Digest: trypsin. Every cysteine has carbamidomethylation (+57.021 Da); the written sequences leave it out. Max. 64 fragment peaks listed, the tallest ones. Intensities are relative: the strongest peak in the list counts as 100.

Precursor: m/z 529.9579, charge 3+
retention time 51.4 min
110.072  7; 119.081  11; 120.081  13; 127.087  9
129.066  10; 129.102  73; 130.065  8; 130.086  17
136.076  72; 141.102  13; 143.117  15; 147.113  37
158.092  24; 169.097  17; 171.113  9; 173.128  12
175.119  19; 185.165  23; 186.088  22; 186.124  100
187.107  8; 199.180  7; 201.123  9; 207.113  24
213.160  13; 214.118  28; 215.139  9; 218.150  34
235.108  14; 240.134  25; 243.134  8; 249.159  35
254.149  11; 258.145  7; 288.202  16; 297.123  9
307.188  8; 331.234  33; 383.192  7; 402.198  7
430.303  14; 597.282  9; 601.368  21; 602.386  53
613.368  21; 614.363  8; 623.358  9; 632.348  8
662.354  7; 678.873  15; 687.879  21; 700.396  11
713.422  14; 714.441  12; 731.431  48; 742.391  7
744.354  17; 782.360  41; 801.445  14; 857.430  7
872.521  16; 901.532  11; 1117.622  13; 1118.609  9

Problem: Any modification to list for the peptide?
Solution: No reportable modification.

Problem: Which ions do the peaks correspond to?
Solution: {"147.113": "y1", "218.150": "y2", "331.234": "y3", "430.303": "y4", "602.386": "y6", "731.431": "y7", "901.532": "y9", "1117.622": "y11", "623.358": "y12++", "687.879": "y13++", "214.118": "b2", "744.354": "b7", "857.430": "b8", "129.102": "y1-H2O", "130.086": "y1-NH3", "201.123": "y2-NH3", "713.422": "y7-H2O", "678.873": "y13-H2O++", "186.124": "a2", "402.198": "internal-KSEG"}

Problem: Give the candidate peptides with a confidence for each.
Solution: {"NVEKSEGLEATVLAK": 0.99}

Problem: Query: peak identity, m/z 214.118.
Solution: m/z 214.118 = b2; the first 2 residues (NV), charge 1+.

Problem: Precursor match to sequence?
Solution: The calculated m/z is 529.9578, so the error is +0.2 ppm.

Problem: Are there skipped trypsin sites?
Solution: 1, on the C-terminal side of K4.

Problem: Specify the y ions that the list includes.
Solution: y1, y2, y3, y4, y6, y7, y9, y11, y12 and y13.